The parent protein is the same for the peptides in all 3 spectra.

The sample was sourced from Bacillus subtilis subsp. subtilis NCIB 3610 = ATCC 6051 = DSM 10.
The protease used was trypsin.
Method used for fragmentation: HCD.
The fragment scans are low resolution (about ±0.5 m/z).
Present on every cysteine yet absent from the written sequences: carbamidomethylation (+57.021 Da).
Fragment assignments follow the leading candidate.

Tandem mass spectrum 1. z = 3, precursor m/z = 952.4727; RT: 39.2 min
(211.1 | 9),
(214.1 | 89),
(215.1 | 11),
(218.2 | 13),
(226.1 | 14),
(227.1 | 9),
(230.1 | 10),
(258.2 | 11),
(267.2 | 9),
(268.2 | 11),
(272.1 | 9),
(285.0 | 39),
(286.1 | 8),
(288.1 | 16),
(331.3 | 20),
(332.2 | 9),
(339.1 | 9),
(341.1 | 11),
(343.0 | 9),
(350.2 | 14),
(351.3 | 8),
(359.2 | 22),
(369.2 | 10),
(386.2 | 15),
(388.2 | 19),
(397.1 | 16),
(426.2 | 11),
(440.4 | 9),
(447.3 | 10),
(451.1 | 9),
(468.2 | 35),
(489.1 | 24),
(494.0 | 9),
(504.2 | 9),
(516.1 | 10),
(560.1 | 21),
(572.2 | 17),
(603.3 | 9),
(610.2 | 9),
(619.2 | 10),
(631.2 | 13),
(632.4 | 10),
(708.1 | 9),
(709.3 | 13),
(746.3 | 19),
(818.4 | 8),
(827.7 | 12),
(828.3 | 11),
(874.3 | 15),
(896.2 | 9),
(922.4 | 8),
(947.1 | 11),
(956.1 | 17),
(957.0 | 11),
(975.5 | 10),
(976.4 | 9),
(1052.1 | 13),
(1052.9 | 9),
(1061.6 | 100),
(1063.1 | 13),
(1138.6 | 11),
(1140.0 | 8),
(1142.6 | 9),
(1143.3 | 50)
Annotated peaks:
218.2  y(2)+
331.3  y(3)+
388.2  y(4)+
489.1  y(5)+
560.1  y(6)+
746.3  y(8)+
874.3  y(9)+
975.5  y(10)+
1138.6  y(11)+
827.7  y(15)++
956.1  y(17)++
1142.6  y(20)++
214.1  b(2)+
285.0  b(3)+
386.2  b(4)+
572.2  b(6)+
426.2  b(5)-NH3+
Proposed peptide: NVATGEYPIWAYQHSYTKGEATGLAK
Match confidence: 0.99
Next best: none close

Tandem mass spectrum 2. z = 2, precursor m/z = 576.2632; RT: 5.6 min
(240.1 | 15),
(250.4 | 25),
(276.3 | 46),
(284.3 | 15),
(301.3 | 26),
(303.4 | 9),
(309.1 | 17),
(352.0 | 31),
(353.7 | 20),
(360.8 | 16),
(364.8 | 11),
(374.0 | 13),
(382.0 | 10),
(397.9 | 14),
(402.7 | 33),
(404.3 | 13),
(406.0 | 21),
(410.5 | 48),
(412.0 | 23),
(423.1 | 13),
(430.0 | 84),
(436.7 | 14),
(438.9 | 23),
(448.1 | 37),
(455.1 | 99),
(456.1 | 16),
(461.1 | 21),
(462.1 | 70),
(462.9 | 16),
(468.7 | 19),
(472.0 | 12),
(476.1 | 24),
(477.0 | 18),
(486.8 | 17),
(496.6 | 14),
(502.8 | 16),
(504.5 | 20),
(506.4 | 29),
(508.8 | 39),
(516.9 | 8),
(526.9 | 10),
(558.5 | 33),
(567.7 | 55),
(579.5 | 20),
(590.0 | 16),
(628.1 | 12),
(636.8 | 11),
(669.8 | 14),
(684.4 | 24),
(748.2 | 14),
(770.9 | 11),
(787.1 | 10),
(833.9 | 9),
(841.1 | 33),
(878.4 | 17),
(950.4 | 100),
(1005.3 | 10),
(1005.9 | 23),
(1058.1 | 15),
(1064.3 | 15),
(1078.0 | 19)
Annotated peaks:
276.3  y(2)+
462.1  y(4)+
950.4  y(9)+
404.3  b(4)+
1005.3  b(10)+
567.7  precursor-H2O++
462.9  y(4)+ isotope
Proposed peptide: SNSDSAKGEEK
Match confidence: 0.95
Next best: none close

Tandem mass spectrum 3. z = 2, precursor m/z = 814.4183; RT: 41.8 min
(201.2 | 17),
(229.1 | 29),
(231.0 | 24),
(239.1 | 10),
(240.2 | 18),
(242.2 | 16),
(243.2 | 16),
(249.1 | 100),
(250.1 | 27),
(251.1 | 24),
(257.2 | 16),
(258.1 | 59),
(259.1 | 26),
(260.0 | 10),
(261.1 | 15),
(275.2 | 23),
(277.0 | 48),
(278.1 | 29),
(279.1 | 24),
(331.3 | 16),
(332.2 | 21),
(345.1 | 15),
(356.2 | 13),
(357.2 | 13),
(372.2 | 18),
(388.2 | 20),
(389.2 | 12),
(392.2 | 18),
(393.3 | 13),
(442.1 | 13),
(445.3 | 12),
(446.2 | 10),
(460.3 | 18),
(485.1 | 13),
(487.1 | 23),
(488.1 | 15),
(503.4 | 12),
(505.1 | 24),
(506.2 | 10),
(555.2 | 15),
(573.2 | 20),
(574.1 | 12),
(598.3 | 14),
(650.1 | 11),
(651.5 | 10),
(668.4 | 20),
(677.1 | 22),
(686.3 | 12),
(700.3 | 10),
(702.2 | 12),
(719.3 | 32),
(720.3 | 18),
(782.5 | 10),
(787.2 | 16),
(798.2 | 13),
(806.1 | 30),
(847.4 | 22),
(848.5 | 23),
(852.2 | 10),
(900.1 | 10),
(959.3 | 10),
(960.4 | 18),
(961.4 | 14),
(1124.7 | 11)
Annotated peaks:
275.2  y(2)+
388.2  y(3)+
503.4  y(4)+
719.3  y(6)+
847.4  y(7)+
960.4  y(8)+
277.0  b(2)+
505.1  b(4)+
668.4  b(5)+
257.2  y(2)-H2O+
258.1  y(2)-NH3+
372.2  b(3)-H2O+
487.1  b(4)-H2O+
650.1  b(5)-H2O+
249.1  a(2)+
506.2  b(4)+ isotope
720.3  y(6)+ isotope
961.4  y(8)+ isotope
Proposed peptide: EFLDYLKSEDIQK
Match confidence: 0.99
Next best: none close

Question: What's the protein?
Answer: Phosphate-binding protein PstS (pstS, P46338).

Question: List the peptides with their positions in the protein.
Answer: SNSDSAKGEEK (31-41), NVATGEYPIWAYQHSYTKGEATGLAK (237-262), EFLDYLKSEDIQK (263-275).

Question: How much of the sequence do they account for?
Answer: 50/300 residues (17%).